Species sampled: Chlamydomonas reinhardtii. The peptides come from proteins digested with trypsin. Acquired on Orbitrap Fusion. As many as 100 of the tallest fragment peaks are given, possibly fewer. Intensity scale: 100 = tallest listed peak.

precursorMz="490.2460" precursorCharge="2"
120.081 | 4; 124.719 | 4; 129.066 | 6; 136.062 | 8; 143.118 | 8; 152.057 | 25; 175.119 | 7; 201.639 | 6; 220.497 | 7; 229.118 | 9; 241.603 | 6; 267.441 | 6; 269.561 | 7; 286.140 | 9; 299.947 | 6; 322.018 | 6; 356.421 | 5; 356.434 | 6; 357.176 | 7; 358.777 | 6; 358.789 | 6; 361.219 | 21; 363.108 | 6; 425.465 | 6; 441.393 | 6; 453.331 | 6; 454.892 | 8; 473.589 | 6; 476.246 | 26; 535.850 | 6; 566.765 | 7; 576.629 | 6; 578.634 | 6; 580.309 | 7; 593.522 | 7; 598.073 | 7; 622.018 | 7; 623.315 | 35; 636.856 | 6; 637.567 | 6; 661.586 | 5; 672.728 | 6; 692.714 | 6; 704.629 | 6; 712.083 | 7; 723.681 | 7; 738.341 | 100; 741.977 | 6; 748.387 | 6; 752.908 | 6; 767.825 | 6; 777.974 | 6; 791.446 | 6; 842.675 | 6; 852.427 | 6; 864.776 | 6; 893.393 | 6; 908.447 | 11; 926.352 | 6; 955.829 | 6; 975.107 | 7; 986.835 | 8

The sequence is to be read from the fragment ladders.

The neutral mass of the precursor (m/z 490.2460, 2+) is 978.477 Da.

Take water plus a proton (19.018) as the start and read the y series from the C-terminus:
y1 175.119: +156.101 = R
y3 361.219: +186.100 = tentatively S + V, order unknown
y4 476.246: +115.027 = D
y5 623.315: +147.069 = F
y6 738.341: +115.026 = D
y8 908.447: +170.106 = tentatively A + V, or G + L/I, order unknown
MH+ exceeds the last y ion by 71.04, corresponding to A

b series, read from the N-terminus, beginning at a proton (1.007):
b(n) 129.066: +128.059 = tentatively Q, or A + G, order unknown
b(n) 357.176: +228.110 = tentatively D + L/I, or E + V, or M + P, order unknown

Between the cleavages of b 129.066 and y 908.447, by the precursor mass: 57.02 = G
Between the cleavages of b 129.066 and y 738.341, by the precursor mass: 113.08 = L/I

These singly charged ions give only part of the sequence: AGLDFD{186.100}R. Any L could be I.

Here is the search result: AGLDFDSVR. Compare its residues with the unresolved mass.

186.100 = SV (calculated 186.100)
Peptide mass: 978.477 Da (calculated).

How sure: high, 99%
Explained peaks:
immonium F	120.081
b2+	129.066
y1+	175.119
internal GLD	286.140
b4+	357.176
y3+	361.219
y4+	476.246
y5+	623.315
y6+	738.341
y8+	908.447